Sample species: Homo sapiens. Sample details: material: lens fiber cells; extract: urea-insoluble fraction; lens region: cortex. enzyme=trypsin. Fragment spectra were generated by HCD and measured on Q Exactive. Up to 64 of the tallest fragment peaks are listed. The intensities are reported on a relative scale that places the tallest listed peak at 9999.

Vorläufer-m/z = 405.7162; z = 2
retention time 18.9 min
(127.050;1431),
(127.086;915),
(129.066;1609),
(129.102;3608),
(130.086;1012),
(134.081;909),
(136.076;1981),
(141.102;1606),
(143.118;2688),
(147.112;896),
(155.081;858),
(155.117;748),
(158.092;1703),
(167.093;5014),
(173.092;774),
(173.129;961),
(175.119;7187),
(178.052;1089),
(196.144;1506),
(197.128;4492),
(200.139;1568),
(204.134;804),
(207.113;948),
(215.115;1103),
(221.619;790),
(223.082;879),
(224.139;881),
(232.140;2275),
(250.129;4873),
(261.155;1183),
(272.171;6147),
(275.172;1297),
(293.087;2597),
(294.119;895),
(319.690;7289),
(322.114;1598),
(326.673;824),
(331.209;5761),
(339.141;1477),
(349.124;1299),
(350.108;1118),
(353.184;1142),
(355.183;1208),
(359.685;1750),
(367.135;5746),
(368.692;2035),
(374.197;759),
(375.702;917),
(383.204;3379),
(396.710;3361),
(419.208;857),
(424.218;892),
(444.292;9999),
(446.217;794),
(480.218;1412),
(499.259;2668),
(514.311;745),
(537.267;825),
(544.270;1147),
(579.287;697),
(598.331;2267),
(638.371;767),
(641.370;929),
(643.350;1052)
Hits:
  [Carbamidomethyl]-DHGLVGR (85%)
PTMs: carbamidomethylation on the N-terminus
Formula: C33H55N13O11
Precursor mass error: +4.2 ppm
Matched intensity: 38%
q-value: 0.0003
Precursor neutral mass: 809.418 Da
Annotation: 158.092 y1-NH3, 175.119 y1, 215.115 y2-NH3, 232.140 y2, 319.690 y6^2+, 331.209 y3, 339.141 a3, 349.124 b3-H2O, 367.135 b3, 396.710 p-H2O^2+, 444.292 y4, 480.218 b4, 579.287 b5, 638.371 y6